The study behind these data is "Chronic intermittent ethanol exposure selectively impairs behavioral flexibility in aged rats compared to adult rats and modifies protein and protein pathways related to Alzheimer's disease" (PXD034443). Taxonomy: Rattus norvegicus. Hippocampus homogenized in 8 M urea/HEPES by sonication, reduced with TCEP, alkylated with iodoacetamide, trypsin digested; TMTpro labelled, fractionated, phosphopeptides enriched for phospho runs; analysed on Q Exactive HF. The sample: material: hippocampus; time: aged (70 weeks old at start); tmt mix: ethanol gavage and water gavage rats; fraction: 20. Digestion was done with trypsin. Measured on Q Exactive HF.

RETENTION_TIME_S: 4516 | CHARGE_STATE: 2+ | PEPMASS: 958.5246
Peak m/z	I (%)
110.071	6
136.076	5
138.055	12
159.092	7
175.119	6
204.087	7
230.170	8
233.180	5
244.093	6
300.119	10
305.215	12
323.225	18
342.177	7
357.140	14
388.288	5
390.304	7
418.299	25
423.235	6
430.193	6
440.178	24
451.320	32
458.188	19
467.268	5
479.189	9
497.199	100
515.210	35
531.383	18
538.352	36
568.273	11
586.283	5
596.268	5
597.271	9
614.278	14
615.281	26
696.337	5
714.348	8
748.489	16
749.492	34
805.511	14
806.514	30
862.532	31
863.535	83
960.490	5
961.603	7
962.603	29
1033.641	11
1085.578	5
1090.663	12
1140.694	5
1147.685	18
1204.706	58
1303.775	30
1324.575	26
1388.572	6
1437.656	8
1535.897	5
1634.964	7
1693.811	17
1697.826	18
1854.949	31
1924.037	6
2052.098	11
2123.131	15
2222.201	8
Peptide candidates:
1. [+42.0106]-AADGTGVVGGGAVGGPLSK[+304.2071]: 99%
Molecular formula: C76[13C]7H139N21[15N]2O28
Monoisotopic mass: 1915.0335 Da
Error: +0.6 ppm
Intensity explained: 36%
Cleavages seen: 11 of 18
Protein's organism: Rattus norvegicus
Stretches of unproven order: A1-D3, V8-A12, P16-L17
Explained peaks:
244.09: internal-ADG
300.12: b3
305.22: tag ion
357.14: b4
430.19: a5
440.18: b5-H2O
451.32: y1
458.19: b5
497.20: b6-H2O
515.21: b6
538.35: y2
586.28: a7
596.27: b7-H2O
614.28: b7
748.49: y4
805.51: y5
862.53: y6
961.60: y7